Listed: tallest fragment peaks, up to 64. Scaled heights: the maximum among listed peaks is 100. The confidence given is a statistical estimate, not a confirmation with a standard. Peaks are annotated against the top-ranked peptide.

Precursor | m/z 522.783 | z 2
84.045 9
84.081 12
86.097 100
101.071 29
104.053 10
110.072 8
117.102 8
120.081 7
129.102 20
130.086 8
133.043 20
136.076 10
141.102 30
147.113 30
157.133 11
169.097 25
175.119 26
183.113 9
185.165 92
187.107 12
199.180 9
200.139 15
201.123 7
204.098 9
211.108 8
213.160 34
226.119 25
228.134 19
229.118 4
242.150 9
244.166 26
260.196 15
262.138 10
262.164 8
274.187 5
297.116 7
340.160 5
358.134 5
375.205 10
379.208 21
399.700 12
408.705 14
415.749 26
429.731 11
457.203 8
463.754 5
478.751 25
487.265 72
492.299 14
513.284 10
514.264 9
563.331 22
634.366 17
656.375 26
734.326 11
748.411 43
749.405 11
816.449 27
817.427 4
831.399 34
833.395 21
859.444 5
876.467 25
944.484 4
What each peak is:
| m/z | ion |
|---|---|
| 84.05 | imm(Q-NH3) |
| 86.10 | imm(L/I) |
| 101.07 | imm(Q) |
| 120.08 | imm(F) |
| 141.10 | a2 |
| 169.10 | b2 |
| 175.12 | y1 |
| 242.15 | int. AIG |
| 340.16 | int. PQN |
| 379.21 | y3 |
| 478.75 | y9-NH3(2+) |
| 487.27 | y9(2+) |
| 514.26 | prec-NH3(2+) |
| 563.33 | y5 |
| 634.37 | y6 |
| 748.41 | y7 |
| 859.44 | y8-NH3 |
| 876.47 | y8 |
Candidates:
1) APQNAAIGFR, 99%
Modified residues: none
Elemental formula: C46H73N15O13
Matched intensity: 40%
From protein: PCI domain-containing protein (PSYICH_LOCUS8796, A0A9P0CZE2)
Protein's organism: Psylliodes chrysocephalus
Neutral mass: 1043.551 Da
Order not shown by the fragments: A6-I7, G8-F9

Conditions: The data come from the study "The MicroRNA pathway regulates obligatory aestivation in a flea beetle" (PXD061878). Sample from Psylliodes chrysocephalus. Digest: trypsin. Which instrument and fragmentation? Q Exactive and HCD.